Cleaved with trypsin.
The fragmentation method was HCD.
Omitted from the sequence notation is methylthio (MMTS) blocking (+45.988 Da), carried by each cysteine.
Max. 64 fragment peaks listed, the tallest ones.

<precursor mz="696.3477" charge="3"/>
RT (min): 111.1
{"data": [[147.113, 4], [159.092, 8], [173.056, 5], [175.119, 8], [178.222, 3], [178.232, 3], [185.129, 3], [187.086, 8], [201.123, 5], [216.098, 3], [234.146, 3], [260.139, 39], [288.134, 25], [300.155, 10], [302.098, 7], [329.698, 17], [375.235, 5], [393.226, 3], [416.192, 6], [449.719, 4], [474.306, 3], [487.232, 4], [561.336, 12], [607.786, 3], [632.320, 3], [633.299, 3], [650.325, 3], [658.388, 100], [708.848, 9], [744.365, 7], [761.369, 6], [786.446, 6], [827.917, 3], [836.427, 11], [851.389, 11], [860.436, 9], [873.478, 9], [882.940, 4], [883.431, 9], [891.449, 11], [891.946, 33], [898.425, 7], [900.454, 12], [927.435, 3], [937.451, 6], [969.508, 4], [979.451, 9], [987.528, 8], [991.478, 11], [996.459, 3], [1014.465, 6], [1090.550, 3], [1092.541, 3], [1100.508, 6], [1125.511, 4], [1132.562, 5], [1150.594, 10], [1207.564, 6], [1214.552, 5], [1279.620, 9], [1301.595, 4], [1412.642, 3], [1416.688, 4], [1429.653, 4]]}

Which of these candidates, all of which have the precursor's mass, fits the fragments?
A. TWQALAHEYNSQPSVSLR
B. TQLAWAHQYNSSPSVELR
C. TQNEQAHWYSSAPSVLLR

The answer is A. b and y ions matched in the spectrum: 25 for A, 5 for B and 1 for C.

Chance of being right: 0.99
Fragment ions: 658.388 -> y6; 260.139 -> a2; 891.946 -> y16-NH3^2; 288.134 -> b2; 329.698 -> y6^2; 561.336 -> y5; 900.454 -> y16^2; 891.449 -> y16-H2O^2; 836.427 -> y15^2; 1150.594 -> y10; 873.478 -> y8; 708.848 -> y12^2; 1279.620 -> y11; 175.119 -> y1; 987.528 -> y9; 159.092 -> imm(W); 744.365 -> y13^2; 416.192 -> b3; 786.446 -> y7; 1100.508 -> b9; 937.451 -> b8; 375.235 -> y3; 1132.562 -> y10-H2O; 1214.552 -> b10; 201.123 -> SL internal; 969.508 -> y9-H2O; 1429.653 -> b12; 1301.595 -> b11; 487.232 -> b4; 1416.688 -> y12; 474.306 -> y4; 393.226 -> ALAH internal; 216.098 -> SQ internal; 185.129 -> AL internal; 827.917 -> y15-NH3^2; 607.786 -> b10^2